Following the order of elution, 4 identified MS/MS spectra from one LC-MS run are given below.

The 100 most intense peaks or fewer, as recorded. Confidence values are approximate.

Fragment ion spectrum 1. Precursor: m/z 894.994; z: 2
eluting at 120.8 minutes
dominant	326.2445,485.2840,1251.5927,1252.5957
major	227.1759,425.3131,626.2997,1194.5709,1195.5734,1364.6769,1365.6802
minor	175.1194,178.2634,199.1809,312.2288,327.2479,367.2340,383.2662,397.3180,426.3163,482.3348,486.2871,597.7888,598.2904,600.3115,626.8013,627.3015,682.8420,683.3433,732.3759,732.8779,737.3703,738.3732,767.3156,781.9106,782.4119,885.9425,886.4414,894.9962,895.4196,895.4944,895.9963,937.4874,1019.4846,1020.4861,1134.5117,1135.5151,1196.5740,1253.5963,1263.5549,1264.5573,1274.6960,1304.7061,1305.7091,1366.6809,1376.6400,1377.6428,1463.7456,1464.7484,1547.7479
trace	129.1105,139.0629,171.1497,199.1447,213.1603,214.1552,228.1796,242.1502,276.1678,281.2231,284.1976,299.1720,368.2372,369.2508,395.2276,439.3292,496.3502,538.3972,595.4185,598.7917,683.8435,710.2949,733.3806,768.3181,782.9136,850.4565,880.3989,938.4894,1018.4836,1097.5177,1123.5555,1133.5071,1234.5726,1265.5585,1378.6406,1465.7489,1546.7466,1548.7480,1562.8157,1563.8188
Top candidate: LIVVIGPC[Carbamidomethyl]SIHDPAAAR - confident
Molecular formula: C79H133N23O22S | Monoisotopic mass: 1787.9716 Da | Bond coverage: 12 of 16 | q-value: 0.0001 | Protein match: Phospho-2-dehydro-3-deoxyheptonate aldolase (aroG, Q2K7N7) | Location: 54-70 | Precursor neutral mass: 1787.973 Da
Fragment matches: internal VV-CO at 171.1497 | y1 at 175.1194 | internal VV at 199.1447 | a2 at 199.1809 | internal IV at 213.1603 | b2 at 227.1759 | b2 isotope at 228.1796 | internal IVV at 312.2288 | b3 at 326.2445 | b3 isotope at 327.2479 | internal VIGP at 367.2340 | internal VIGP isotope at 368.2372 | internal VVIG at 369.2508 | a4 at 397.3180 | b4 at 425.3131 | b4 isotope at 426.3163 | y5 at 485.2840 | y5 isotope at 486.2871 | b5 at 538.3972 | b6 at 595.4185 | y11++ at 597.7888 | y11++ isotope at 598.2904 | y11++ 2nd isotope at 598.7917 | y6 at 600.3115 | y12++ at 626.2997 | y12++ isotope at 626.8013 | y12++ 2nd isotope at 627.3015 | y13++ at 682.8420 | y13++ isotope at 683.3433 | y13++ 2nd isotope at 683.8435 | internal PC[Carbamidomethyl]SIHD at 710.2949 | y14++ at 732.3759 | y14++ isotope at 732.8779 | y14++ 2nd isotope at 733.3806 | y7 at 737.3703 | y7 isotope at 738.3732 | y15++ at 781.9106 | y15++ isotope at 782.4119 | y15++ 2nd isotope at 782.9136 | y8 at 850.4565 | parent++ at 894.9962 | parent++ isotope at 895.4944 | parent++ 2nd isotope at 895.9963 | y9 at 937.4874 | y9 isotope at 938.4894 | y10 at 1097.5177 | y11 at 1194.5709 | y11 isotope at 1195.5734 | y11 2nd isotope at 1196.5740 | y12-NH3 at 1234.5726 | y12 at 1251.5927 | y12 isotope at 1252.5957 | y12 2nd isotope at 1253.5963 | b12 at 1304.7061 | b12 isotope at 1305.7091 | y13 at 1364.6769 | y13 isotope at 1365.6802 | y13 2nd isotope at 1366.6809 | y14 at 1463.7456 | y14 isotope at 1464.7484 | y14 2nd isotope at 1465.7489 | y15 at 1562.8157 | y15 isotope at 1563.8188

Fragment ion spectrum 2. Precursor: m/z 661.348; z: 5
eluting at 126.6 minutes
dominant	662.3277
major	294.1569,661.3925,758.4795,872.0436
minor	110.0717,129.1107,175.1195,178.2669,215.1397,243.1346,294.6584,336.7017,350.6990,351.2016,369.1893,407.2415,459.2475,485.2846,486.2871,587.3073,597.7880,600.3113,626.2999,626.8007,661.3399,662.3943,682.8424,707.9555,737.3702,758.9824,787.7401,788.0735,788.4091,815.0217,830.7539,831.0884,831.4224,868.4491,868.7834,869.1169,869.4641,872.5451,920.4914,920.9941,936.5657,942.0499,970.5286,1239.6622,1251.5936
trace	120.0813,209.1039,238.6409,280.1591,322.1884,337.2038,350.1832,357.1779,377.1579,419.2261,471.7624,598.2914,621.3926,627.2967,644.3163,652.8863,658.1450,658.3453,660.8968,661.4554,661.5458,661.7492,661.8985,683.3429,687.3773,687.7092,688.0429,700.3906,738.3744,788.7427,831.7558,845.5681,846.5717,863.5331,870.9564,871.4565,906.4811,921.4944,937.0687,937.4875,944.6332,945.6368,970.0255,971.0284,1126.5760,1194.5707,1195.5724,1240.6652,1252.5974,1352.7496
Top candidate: HAIHQILEGEDDRLIVVIGPC[Carbamidomethyl]SIHDPAAAR - confident
Molecular formula: C143H232N44O44S | Monoisotopic mass: 3301.6990 Da | Bond coverage: 18 of 29 | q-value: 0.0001 | Protein match: Phospho-2-dehydro-3-deoxyheptonate aldolase (aroG, Q2K7N7) | Location: 41-70 | Precursor neutral mass: 3301.704 Da
Fragment matches: immonium H at 110.0717 | y1 at 175.1195 | b2 at 209.1039 | internal LE-CO at 215.1397 | internal LE at 243.1346 | b5++ at 294.1569 | b5++ isotope at 294.6584 | b3 at 322.1884 | b6++ at 350.6990 | b6++ isotope at 351.2016 | y7++ at 369.1893 | b7++ at 407.2415 | b4 at 459.2475 | b8++ at 471.7624 | y5 at 485.2846 | y5 isotope at 486.2871 | b5 at 587.3073 | y11++ at 597.7880 | y11++ isotope at 598.2914 | y6 at 600.3113 | y12++ at 626.2999 | y12++ isotope at 626.8007 | y12++ 2nd isotope at 627.2967 | y13++ at 682.8424 | y13++ isotope at 683.3429 | y19+++ at 687.3773 | y19+++ isotope at 687.7092 | y19+++ 2nd isotope at 688.0429 | b6 at 700.3906 | y7 at 737.3702 | y7 isotope at 738.3744 | y22+++ at 787.7401 | y22+++ isotope at 788.0735 | y22+++ 2nd isotope at 788.4091 | y22+++ 3rd isotope at 788.7427 | y23+++ at 830.7539 | y23+++ isotope at 831.0884 | y23+++ 2nd isotope at 831.4224 | y23+++ 3rd isotope at 831.7558 | y24+++ at 868.4491 | y24+++ isotope at 868.7834 | y24+++ 2nd isotope at 869.1169 | b15++ at 870.9564 | b15++ isotope at 871.4565 | b16++ at 920.4914 | b16++ isotope at 920.9941 | b16++ 2nd isotope at 921.4944 | y9 at 937.4875 | b17++ at 970.0255 | b17++ isotope at 970.5286 | b17++ 2nd isotope at 971.0284 | y11 at 1194.5707 | y11 isotope at 1195.5724 | y12 at 1251.5936 | y12 isotope at 1252.5974

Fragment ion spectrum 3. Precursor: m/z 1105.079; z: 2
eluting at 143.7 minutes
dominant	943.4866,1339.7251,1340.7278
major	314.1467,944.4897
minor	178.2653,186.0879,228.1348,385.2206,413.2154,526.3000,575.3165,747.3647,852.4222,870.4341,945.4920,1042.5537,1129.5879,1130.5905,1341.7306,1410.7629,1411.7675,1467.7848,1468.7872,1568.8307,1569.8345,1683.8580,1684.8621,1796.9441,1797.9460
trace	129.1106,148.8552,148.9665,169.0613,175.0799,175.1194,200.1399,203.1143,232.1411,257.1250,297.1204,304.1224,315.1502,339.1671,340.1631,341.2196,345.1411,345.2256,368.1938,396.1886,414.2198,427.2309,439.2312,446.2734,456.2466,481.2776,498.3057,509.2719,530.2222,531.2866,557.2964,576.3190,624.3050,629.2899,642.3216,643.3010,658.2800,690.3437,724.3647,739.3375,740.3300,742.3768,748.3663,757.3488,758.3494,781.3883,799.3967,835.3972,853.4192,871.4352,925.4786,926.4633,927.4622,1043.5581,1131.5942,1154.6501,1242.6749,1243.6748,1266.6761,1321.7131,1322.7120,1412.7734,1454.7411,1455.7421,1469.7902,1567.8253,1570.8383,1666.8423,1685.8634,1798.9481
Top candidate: GQQVIDTGAPISVPVGDETLGR - confident
Molecular formula: C94H157N27O34 | Monoisotopic mass: 2208.1386 Da | Bond coverage: 19 of 21 | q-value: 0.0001 | Protein match: ATP synthase subunit beta (atpD, Q2K3H0) | Location: 71-92 | Precursor neutral mass: 2208.143 Da
Fragment matches: b2-NH3 at 169.0613 | y1 at 175.1194 | b2 at 186.0879 | internal QV-CO at 200.1399 | internal QV at 228.1348 | y2 at 232.1411 | internal QQ at 257.1250 | b3-NH3 at 297.1204 | b3 at 314.1467 | b3 isotope at 315.1502 | internal QVI at 341.2196 | internal DTGA at 345.1411 | y3 at 345.2256 | a4 at 385.2206 | b4-NH3 at 396.1886 | b4 at 413.2154 | b4 isotope at 414.2198 | y4 at 446.2734 | internal QVID at 456.2466 | a5 at 498.3057 | b5-NH3 at 509.2719 | b5 at 526.3000 | y5 at 575.3165 | y5 isotope at 576.3190 | b6-NH3 at 624.3050 | y6 at 690.3437 | b7-H2O at 724.3647 | b7 at 742.3768 | y7 at 747.3647 | y7 isotope at 748.3663 | b8-H2O at 781.3883 | b8 at 799.3967 | b9-H2O at 852.4222 | b9-H2O isotope at 853.4192 | b9 at 870.4341 | b9 isotope at 871.4352 | y9-H2O at 925.4786 | y9-NH3 at 926.4633 | y9-NH3 isotope at 927.4622 | y9 at 943.4866 | y9 isotope at 944.4897 | y9 2nd isotope at 945.4920 | y10 at 1042.5537 | y10 isotope at 1043.5581 | y11 at 1129.5879 | y11 isotope at 1130.5905 | y11 2nd isotope at 1131.5942 | y12 at 1242.6749 | y12 isotope at 1243.6748 | b13 at 1266.6761 | y13-H2O at 1321.7131 | y13-H2O isotope at 1322.7120 | y13 at 1339.7251 | y13 isotope at 1340.7278 | y13 2nd isotope at 1341.7306 | y14 at 1410.7629 | y14 isotope at 1411.7675 | y14 2nd isotope at 1412.7734 | y15 at 1467.7848 | y15 isotope at 1468.7872 | y15 2nd isotope at 1469.7902 | y16 at 1568.8307 | y16 isotope at 1569.8345 | y16 2nd isotope at 1570.8383 | y17-NH3 at 1666.8423 | y17 at 1683.8580 | y17 isotope at 1684.8621 | y17 2nd isotope at 1685.8634 | y18 at 1796.9441 | y18 isotope at 1797.9460 | y18 2nd isotope at 1798.9481

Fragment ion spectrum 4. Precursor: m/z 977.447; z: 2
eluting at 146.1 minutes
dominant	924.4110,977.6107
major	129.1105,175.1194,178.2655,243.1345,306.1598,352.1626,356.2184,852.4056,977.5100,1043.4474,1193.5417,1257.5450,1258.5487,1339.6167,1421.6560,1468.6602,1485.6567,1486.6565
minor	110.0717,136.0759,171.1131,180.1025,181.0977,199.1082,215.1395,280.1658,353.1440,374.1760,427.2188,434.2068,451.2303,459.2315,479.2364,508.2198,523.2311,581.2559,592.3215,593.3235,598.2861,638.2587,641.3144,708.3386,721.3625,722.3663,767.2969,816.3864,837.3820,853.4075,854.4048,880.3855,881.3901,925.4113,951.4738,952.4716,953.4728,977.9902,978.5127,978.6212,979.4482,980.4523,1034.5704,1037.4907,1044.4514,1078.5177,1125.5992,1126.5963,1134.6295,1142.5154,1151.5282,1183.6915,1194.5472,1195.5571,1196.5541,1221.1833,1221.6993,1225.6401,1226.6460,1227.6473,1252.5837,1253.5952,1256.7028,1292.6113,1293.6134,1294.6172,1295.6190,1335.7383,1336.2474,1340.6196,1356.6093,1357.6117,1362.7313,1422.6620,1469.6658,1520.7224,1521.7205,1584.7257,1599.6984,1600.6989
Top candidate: GNPTVEVDVYLEDGSM[Oxidation]GR - confident
Molecular formula: C81H128N22O32S | Monoisotopic mass: 1952.8786 Da | Bond coverage: 11 of 17 | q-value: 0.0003 | Protein match: Enolase (eno, Q2K8W9) | Location: 17-34 | Precursor neutral mass: 1952.879 Da
Fragment matches: immonium Y at 136.0759 | y1 at 175.1194 | b4-H2O at 352.1626 | b4-NH3 at 353.1440 | internal PTVE at 427.2188 | b5-H2O at 451.2303 | y5-CH4SO at 459.2315 | y5 at 523.2311 | b6-NH3 at 581.2559 | b6 at 598.2861 | y6 at 638.2587 | internal PTVEVD at 641.3144 | y7 at 767.2969 | y8-CH4SO at 816.3864 | y8 at 880.3855 | y8 isotope at 881.3901 | y9-CH4SO at 979.4482 | y9-CH4SO isotope at 980.4523 | y9 at 1043.4474 | y9 isotope at 1044.4514 | y10-CH4SO at 1078.5177 | y10 at 1142.5154 | y11-CH4SO at 1193.5417 | y11-CH4SO isotope at 1194.5472 | y11-CH4SO 2nd isotope at 1195.5571 | y11-CH4SO 3rd isotope at 1196.5541 | y11 at 1257.5450 | y11 isotope at 1258.5487 | y12-CH4SO at 1292.6113 | y12-CH4SO isotope at 1293.6134 | y12-CH4SO 2nd isotope at 1294.6172 | y12-CH4SO 3rd isotope at 1295.6190 | y12 at 1356.6093 | y12 isotope at 1357.6117 | y13-CH4SO at 1421.6560 | y13-CH4SO isotope at 1422.6620 | y13 at 1485.6567 | y13 isotope at 1486.6565 | y14-CH4SO at 1520.7224 | y14-CH4SO isotope at 1521.7205 | y14 at 1584.7257

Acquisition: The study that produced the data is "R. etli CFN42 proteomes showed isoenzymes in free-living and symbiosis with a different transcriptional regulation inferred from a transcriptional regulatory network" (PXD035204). Sample species: Rhizobium etli CFN 42. Cells lysed in urea/CHAPS, reduced, alkylated with IAA, ethanol-precipitated, lysines chemically acetylated, trypsin-digested, SDC removed; nano-LC-MS/MS on Orbitrap, MaxQuant label-free identification. Sample conditions: strain: CFN42; material: free-living cells; setting: free-living culture; time: 6 h growth; medium: minimal medium with ammonium chloride and succinate. Digest: trypsin. Precursors were fragmented using HCD; instrument: LTQ.